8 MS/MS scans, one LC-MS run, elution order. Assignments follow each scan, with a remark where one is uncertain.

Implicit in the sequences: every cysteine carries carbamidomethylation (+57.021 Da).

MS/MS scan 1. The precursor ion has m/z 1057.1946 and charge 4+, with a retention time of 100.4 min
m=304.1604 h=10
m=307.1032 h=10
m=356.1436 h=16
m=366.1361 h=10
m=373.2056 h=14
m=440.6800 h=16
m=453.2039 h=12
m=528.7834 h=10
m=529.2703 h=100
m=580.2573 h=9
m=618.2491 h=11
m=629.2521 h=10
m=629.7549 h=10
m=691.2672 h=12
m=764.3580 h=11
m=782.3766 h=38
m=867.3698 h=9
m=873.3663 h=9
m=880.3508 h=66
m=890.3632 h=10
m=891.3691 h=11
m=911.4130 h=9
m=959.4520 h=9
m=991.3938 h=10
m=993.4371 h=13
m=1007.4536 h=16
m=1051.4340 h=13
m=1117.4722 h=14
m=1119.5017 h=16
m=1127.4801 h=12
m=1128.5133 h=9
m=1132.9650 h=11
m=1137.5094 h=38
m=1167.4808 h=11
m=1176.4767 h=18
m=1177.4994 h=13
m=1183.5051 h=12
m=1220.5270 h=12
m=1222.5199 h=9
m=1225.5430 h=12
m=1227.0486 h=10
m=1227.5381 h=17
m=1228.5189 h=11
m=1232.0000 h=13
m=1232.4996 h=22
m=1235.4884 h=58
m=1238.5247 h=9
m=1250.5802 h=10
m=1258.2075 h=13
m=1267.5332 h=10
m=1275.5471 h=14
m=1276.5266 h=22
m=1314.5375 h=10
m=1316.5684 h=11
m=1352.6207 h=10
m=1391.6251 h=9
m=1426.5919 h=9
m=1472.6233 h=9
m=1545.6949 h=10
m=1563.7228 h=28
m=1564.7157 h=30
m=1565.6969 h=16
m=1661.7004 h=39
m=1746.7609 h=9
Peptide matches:
1. ASQPS(+79.97)PPAHEAGYSTLAQSYTSDHPSELPEEPSS(+79.97)PQER isolated at M+1, 0.55
2. ASQPS(+79.97)PPAHEAGYSTLAQSYTSDHPSELPEEPS(+79.97)SPQER isolated at M+1, 0.10
3. AS(+79.97)QPSPPAHEAGYSTLAQSYTSDHPSELPEEPSS(+79.97)PQER isolated at M+1, 0.10
The peaks do not settle the modification site.
Peak labels, assuming the first: {"529.2703": "y4+", "880.3508": "y7+", "1235.4884": "y10+", "1661.7004": "y14+", "1137.5094": "y10-H3PO4+", "782.3766": "y7-H3PO4+", "1564.7157": "y14-H3PO4+ M+1", "1563.7228": "y14-H3PO4+", "1232.4996": "y21-NH3++ M+1", "1176.4767": "y20++", "356.1436": "internal PEE", "440.6800": "y7++", "373.2056": "internal STLA", "1051.4340": "y18++", "1232.0000": "y21-NH3++", "453.2039": "b5-H3PO4+", "891.3691": "y15-NH3++", "1167.4808": "y20-H2O++", "618.2491": "y10++", "1132.9650": "y19++", "304.1604": "y2+", "1227.0486": "y22-H3PO4++", "911.4130": "y8-H3PO4+"}

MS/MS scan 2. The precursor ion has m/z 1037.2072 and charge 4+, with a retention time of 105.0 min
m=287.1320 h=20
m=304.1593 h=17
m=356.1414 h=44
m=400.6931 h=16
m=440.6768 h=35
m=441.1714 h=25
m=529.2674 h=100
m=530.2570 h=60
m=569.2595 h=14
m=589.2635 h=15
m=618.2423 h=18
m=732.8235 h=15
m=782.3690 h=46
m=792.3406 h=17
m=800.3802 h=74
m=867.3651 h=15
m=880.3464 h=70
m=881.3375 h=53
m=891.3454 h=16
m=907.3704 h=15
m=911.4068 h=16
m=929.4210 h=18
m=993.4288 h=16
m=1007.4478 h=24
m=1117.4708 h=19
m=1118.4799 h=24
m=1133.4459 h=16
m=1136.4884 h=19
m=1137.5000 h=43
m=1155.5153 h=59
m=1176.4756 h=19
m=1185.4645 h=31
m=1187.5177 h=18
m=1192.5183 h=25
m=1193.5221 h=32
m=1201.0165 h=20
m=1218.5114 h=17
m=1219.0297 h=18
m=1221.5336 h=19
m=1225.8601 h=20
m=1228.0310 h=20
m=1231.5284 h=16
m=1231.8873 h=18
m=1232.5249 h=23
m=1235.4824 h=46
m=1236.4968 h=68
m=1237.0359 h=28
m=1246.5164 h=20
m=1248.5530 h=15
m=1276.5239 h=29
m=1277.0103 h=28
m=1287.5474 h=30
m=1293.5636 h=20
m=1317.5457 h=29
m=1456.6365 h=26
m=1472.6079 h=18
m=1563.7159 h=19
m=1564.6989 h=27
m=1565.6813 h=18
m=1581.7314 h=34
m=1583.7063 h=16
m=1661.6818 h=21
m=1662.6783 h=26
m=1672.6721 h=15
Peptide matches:
1. ASQPSPPAHEAGYSTLAQSYTSDHPSELPEEPSS(+79.97)PQER isolated at M+1, 0.45
2. ASQPSPPAHEAGYSTLAQSYTSDHPSELPEEPS(+79.97)SPQER isolated at M+1, 0.10
The peaks do not settle the modification site.
Peak labels, assuming the first: {"529.2674": "y4+", "880.3464": "y7+", "1235.4824": "y10+", "782.3690": "y7-H3PO4+", "356.1414": "internal PEE", "1137.5000": "y10-H3PO4+", "440.6768": "y7++", "1662.6783": "y14+ M+1", "441.1714": "internal TSDH", "1661.6818": "y14+", "287.1320": "b3+", "1293.5636": "b13+", "1563.7159": "y14-H3PO4+", "1176.4756": "y20++", "618.2423": "y10++", "304.1593": "y2+", "911.4068": "y8-H3PO4+", "569.2595": "y10-H3PO4++"}

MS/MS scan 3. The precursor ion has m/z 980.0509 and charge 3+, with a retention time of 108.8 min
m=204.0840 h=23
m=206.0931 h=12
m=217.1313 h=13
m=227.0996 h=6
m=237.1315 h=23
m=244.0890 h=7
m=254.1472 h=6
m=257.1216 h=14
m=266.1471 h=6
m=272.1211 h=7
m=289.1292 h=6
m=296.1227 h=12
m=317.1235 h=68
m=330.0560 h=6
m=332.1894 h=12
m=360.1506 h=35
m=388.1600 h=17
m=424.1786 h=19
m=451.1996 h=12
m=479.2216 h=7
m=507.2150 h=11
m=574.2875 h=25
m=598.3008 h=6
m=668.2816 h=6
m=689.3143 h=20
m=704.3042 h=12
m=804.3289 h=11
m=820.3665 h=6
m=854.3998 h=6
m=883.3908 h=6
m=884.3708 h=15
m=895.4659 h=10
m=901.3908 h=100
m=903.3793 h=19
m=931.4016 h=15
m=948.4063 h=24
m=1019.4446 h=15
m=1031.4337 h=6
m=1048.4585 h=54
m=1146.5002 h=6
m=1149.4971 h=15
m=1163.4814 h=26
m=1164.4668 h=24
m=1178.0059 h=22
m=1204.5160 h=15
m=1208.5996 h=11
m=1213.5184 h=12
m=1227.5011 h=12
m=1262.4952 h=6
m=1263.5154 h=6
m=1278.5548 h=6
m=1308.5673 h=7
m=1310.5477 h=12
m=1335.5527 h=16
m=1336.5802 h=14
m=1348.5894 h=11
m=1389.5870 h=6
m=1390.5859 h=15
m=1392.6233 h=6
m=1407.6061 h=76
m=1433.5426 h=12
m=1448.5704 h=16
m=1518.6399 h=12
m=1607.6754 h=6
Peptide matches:
1. MGQAGS(+79.97)T(+79.97)ISNSHAQ(+0.98)PFDFPDDNQNAK, 0.45
2. MGQAGS(+79.97)T(+79.97)ISN(+0.98)SHAQPFDFPDDNQNAK, 0.25
Peak labels, assuming the first: {"901.3908": "y8+", "1407.6061": "y12+", "317.1235": "b3+", "1048.4585": "y9+", "360.1506": "internal PFD", "1163.4814": "y10+", "574.2875": "y5+", "689.3143": "y6+", "388.1600": "b4+", "1390.5859": "y12-NH3+", "884.3708": "y8-NH3+", "257.1216": "internal GQA", "1433.5426": "b14-H3PO4+", "451.1996": "y8++", "1518.6399": "y13-H2O+", "704.3042": "y12++", "1310.5477": "y11+", "332.1894": "y3+", "507.2150": "internal PFDF", "1607.6754": "y14+", "227.0996": "internal Q(+0.98)P", "289.1292": "a3+", "1389.5870": "y12-H2O+", "1031.4337": "y9-NH3+"}

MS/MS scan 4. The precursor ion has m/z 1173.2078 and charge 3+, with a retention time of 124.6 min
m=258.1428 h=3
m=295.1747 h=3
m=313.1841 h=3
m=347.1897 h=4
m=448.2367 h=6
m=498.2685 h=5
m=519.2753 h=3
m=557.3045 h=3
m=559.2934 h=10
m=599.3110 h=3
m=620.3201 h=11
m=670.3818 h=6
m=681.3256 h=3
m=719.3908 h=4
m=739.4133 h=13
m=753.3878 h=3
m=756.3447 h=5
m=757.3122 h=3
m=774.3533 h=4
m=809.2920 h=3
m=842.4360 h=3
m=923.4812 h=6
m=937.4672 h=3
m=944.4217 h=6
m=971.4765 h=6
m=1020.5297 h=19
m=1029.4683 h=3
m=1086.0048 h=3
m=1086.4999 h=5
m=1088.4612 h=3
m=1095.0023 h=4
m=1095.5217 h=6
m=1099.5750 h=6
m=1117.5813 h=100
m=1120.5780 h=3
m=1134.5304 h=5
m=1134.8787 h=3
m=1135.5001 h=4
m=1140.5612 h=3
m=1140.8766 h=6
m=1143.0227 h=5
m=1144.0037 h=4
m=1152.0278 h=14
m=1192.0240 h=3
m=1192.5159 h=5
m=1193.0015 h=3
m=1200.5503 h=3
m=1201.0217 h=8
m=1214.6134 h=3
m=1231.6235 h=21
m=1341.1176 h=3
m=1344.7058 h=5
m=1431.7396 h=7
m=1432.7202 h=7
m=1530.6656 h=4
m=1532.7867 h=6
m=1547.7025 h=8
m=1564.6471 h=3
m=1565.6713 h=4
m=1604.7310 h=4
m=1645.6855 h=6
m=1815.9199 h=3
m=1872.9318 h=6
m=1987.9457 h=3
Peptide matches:
1. KPSPFLSPS(+79.97)GDHEAN(+0.98)GPGETSLNPPGFVTATAEK, 0.90
Modifications: phosphorylation on S9 and deamidation on N15
Order taken from the database: K1-S3, P4-F5, S7-A14, P17-E19, G26-F27, A32-K34
Peak labels: {"1117.5813": "y11+", "1231.6235": "y12+", "1020.5297": "y10+", "1152.0278": "b23-H3PO4++", "739.4133": "b7-H2O+", "620.3201": "y6+", "559.2934": "y11++", "1547.7025": "b15-H3PO4+", "1201.0217": "b23++", "1431.7396": "y14+", "448.2367": "y4+", "1532.7867": "y15+", "923.4812": "y9+", "670.3818": "b6+", "944.4217": "b19-H3PO4++", "1872.9318": "y19+", "1645.6855": "b15+", "1099.5750": "y11-H2O+", "1086.4999": "y22-NH3++ M+1", "1192.5159": "b23-NH3++", "498.2685": "internal PPGFV", "1344.7058": "y13+", "719.3908": "y7+", "1095.0023": "b22-H3PO4++", "347.1897": "y3+", "774.3533": "b15-H3PO4++", "1144.0037": "b22++", "1530.6656": "b14+", "1604.7310": "b16-H3PO4+", "313.1841": "b3+", "1086.0048": "y22-NH3++", "519.2753": "y5+", "1214.6134": "y12-NH3+", "1815.9199": "y18+", "599.3110": "internal PPGFVT", "258.1428": "y2-H2O+", "295.1747": "b3-H2O+", "557.3045": "b5+", "1987.9457": "y20+", "1200.5503": "b24-H3PO4++", "1192.0240": "b23-H2O++", "681.3256": "b13-H3PO4++", "757.3122": "b14-NH3++"}

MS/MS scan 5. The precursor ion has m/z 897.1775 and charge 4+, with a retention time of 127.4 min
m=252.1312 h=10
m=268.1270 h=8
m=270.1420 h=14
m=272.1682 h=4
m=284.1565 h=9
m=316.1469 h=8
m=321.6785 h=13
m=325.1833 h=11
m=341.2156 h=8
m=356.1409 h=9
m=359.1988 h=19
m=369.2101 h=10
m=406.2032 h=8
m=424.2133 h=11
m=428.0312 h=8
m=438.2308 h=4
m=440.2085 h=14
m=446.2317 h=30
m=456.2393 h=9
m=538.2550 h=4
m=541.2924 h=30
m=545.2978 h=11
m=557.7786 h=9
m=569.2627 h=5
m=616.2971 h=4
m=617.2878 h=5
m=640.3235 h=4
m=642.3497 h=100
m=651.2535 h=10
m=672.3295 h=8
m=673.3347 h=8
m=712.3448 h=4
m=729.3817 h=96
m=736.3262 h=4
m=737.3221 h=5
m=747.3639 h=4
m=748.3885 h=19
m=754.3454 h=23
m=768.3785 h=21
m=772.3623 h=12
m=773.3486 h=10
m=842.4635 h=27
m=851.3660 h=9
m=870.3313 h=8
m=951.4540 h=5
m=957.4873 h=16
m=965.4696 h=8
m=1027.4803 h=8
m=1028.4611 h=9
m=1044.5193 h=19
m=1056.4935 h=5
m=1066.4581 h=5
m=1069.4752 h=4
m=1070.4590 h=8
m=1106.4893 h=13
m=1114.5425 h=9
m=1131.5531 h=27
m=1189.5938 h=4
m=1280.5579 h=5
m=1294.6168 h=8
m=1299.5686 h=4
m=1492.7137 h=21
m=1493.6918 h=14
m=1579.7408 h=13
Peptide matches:
1. SS(+79.97)PGLYNAPVQDSLQPTAVSPTYSSDISPVSPSR isolated at M+1, 0.35
2. SSPGLYNAPVQDSLQPT(+79.97)AVSPTYSSDISPVSPSR isolated at M+1, 0.20
3. S(+79.97)SPGLYNAPVQDSLQPTAVSPTYSSDISPVSPSR isolated at M+1, 0.15
4. SSPGLYNAPVQDSLQPTAVS(+79.97)PTYSSDISPVSPSR isolated at M+1, 0.15
The peaks do not settle the modification site.
Peak labels, assuming the first: {"642.3497": "y6+", "729.3817": "y7+", "446.2317": "y4+", "842.4635": "y8+", "1131.5531": "y11+", "1492.7137": "y14+", "1044.5193": "y10+", "359.1988": "y3+", "957.4873": "y9+", "440.2085": "internal PVQD", "270.1420": "internal PTA", "1579.7408": "y15+", "321.6785": "y6++", "772.3623": "b8-H3PO4+", "545.2978": "y5+", "325.1833": "internal PVQ", "424.2133": "b5-H3PO4+", "651.2535": "internal PTYSSD", "369.2101": "internal PTAV", "252.1312": "internal PTA-H2O", "284.1565": "internal VSP", "456.2393": "internal PTAVS", "870.3313": "b8+", "1294.6168": "y12+", "965.4696": "y19-H2O++", "316.1469": "internal DSL", "1066.4581": "b10+", "640.3235": "internal PVQDSL"}

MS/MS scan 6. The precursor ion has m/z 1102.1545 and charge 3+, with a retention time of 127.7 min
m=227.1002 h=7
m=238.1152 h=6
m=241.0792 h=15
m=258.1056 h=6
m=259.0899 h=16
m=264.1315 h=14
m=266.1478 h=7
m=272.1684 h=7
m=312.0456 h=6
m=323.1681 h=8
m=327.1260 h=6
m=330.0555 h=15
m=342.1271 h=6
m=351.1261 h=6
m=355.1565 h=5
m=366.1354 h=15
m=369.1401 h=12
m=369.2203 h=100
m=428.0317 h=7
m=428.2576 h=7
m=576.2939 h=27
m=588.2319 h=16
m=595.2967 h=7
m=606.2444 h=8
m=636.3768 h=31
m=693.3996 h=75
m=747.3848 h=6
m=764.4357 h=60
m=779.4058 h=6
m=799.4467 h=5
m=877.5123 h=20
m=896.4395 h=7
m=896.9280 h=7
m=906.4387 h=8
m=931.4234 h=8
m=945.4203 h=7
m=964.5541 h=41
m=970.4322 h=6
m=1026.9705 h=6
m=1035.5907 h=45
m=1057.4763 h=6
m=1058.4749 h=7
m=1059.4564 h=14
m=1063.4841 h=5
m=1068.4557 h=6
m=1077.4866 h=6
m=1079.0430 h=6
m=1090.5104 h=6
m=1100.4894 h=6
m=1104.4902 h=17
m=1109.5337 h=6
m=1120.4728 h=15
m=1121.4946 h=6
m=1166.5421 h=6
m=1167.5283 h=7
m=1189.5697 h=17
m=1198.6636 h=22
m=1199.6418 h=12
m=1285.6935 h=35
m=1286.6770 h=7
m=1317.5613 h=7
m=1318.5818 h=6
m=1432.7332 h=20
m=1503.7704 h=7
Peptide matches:
1. ETSS(+79.97)PAS(+79.97)PQNLQSDTPAFSYASLAGPAVPPR isolated at M+1, 0.30
2. ETSS(+79.97)PASPQNLQSDT(+79.97)PAFSYASLAGPAVPPR isolated at M+1, 0.10
3. ETS(+79.97)SPAS(+79.97)PQNLQSDTPAFSYASLAGPAVPPR isolated at M+1, 0.05
4. ETS(+79.97)S(+79.97)PASPQNLQSDTPAFSYASLAGPAVPPR isolated at M+1, 0.05
The peaks do not settle the modification site.
Peak labels, assuming the first: {"369.2203": "y3+", "693.3996": "y7+", "764.4357": "y8+", "1035.5907": "y11+", "964.5541": "y10+", "1285.6935": "y13+", "636.3768": "y6+", "1198.6636": "y12+", "877.5123": "y9+", "1432.7332": "y14+", "1503.7704": "y15+", "272.1684": "y2+"}

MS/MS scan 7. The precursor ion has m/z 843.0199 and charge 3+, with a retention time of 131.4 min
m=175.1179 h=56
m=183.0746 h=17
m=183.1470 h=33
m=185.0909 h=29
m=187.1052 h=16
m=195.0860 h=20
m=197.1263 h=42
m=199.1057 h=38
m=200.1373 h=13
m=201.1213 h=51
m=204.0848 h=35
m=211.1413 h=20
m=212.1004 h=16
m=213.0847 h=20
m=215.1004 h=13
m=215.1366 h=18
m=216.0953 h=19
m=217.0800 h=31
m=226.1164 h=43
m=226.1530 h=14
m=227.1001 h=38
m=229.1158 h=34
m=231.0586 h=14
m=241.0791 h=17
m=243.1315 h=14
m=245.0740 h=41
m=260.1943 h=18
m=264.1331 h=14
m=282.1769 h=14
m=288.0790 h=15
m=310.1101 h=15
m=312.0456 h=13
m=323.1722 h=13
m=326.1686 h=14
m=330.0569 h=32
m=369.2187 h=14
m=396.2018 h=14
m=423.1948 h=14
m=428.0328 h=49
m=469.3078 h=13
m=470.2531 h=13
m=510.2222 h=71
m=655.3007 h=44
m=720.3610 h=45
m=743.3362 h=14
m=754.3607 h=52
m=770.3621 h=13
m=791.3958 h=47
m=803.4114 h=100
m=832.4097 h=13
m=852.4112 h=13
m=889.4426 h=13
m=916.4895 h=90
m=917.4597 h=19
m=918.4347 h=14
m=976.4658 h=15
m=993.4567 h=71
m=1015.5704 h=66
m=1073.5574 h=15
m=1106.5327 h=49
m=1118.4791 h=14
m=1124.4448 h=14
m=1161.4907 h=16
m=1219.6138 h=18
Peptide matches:
1. GHDLSPLASDILTNTS(+79.97)GSMDEGDD, 0.30
2. GHDLSPLASDILTNTSGS(+79.97)MDEGDD, 0.20
3. GHDLSPLASDILTNT(+79.97)SGSMDEGDD, 0.20
4. GHDLSPLASDILT(+79.97)NTSGSMDEGDD, 0.10
The peaks do not settle the modification site.
Peak labels, assuming the first: {"510.2222": "b5+", "993.4567": "b10+", "1106.5327": "b11+", "791.3958": "b8+", "720.3610": "b7+", "195.0860": "b2+", "1219.6138": "b12+", "212.1004": "b4++", "310.1101": "b3+", "288.0790": "y3-H2O+", "396.2018": "b8++", "231.0586": "y2-H2O+", "282.1769": "internal PLA", "423.1948": "b4+"}

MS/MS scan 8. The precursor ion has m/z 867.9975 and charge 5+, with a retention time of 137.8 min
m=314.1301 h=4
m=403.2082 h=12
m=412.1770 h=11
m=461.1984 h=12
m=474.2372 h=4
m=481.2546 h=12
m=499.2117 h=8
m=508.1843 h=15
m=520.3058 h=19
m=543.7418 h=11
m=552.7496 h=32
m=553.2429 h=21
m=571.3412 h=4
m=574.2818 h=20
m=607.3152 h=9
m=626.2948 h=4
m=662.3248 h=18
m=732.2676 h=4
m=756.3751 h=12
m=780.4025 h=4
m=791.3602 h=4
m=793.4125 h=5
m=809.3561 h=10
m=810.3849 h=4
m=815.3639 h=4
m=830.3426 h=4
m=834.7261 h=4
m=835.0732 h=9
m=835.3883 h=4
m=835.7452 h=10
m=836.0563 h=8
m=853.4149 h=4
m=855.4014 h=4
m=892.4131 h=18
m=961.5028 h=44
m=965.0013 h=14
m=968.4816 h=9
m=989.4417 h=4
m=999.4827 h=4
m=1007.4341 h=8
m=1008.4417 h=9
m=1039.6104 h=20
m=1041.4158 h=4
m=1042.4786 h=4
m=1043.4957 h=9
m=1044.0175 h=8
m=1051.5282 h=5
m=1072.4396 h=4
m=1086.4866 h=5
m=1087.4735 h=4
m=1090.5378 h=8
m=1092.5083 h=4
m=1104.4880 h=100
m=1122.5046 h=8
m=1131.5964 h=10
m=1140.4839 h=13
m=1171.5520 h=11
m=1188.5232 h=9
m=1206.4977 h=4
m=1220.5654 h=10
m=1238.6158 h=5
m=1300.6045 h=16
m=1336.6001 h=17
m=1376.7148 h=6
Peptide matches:
1. SPFEIIS(+79.97)PPAS(+79.97)PPEMTGQRVPSAPGQESPVPDTESTAPMR isolated at M+1, 0.45
2. SPFEIIS(+79.97)PPASPPEMTGQRVPSAPGQES(+79.97)PVPDTESTAPMR isolated at M+1, 0.20
3. SPFEIIS(+79.97)PPASPPEMTGQRVPS(+79.97)APGQESPVPDTESTAPMR isolated at M+1, 0.05
4. SPFEIISPPAS(+79.97)PPEMTGQRVPSAPGQES(+79.97)PVPDTESTAPMR isolated at M+1, 0.05
The peaks do not settle the modification site.
Peak labels, assuming the first: {"1104.4880": "y10+", "552.7496": "y10++", "574.2818": "b5+", "892.4131": "y8+", "662.3248": "y6+", "1300.6045": "y12+", "461.1984": "b4+", "403.2082": "y3+", "756.3751": "b7-H3PO4+", "543.7418": "y10-H2O++", "412.1770": "internal PGQE", "1188.5232": "b11-H3PO4+", "1008.4417": "y9+ M+1", "1007.4341": "y9+", "499.2117": "internal PGQES", "1086.4866": "y10-H2O+", "314.1301": "internal ESP", "1092.5083": "b20-H3PO4++", "791.3602": "y7+", "474.2372": "y4+", "1087.4735": "y10-NH3+"}

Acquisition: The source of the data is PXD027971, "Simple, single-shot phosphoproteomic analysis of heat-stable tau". Species in the dataset: Macaca mulatta and Rattus norvegicus. Heat-stable (boiled, high salt, beta-mercaptoethanol) brain lysate; DTT or TCEP reduction, iodoacetamide alkylation, trypsin digestion, C18 desalting; total or TiO2-enriched phosphopeptides; nanoAcquity C18 140 min gradient, Q Exactive Plus, top-20 DDA HCD. Digestion of the proteins employed trypsin.